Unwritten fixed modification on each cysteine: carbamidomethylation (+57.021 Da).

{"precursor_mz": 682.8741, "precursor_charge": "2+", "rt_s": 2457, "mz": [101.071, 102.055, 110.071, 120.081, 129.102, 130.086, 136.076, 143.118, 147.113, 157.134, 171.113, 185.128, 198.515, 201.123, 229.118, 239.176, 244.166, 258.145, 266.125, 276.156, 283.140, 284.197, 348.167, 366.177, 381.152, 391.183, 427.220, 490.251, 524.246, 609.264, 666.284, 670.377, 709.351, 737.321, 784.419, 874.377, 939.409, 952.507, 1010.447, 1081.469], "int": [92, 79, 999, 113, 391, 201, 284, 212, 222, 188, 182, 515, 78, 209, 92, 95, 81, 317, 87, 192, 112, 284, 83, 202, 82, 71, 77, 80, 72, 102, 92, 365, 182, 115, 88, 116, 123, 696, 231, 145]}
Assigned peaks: {"147.113": "y1 +K", "244.166": "y2 +P", "670.377": "y6", "784.419": "y7 +N", "952.507": "y9 +PA", "185.128": "b2 +IA", "284.197": "b3 +V", "129.102": "y1-H2O", "130.086": "y1-NH3", "157.134": "a2", "283.140": "PAN internal", "427.220": "PSEL internal", "102.055": "imm. E"}
What it could be:
  IAVEPANPSELPK	99%
PTMs: none | Elemental formula: C61H101N15O20 | Precursor mass error: -0.8 ppm | Bonds covered: 7 of 12 | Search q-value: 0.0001 | From protein: 116 kDa U5 small nuclear ribonucleoprotein component (A0A3Q0KJE0) | Organism: Schistosoma mansoni | Neutral mass: 1363.734 Da

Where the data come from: Sample organism: Schistosoma mansoni. Sample details: material: esophageal fragment; time: adult, 45 days after mouse infection. Protease: trypsin.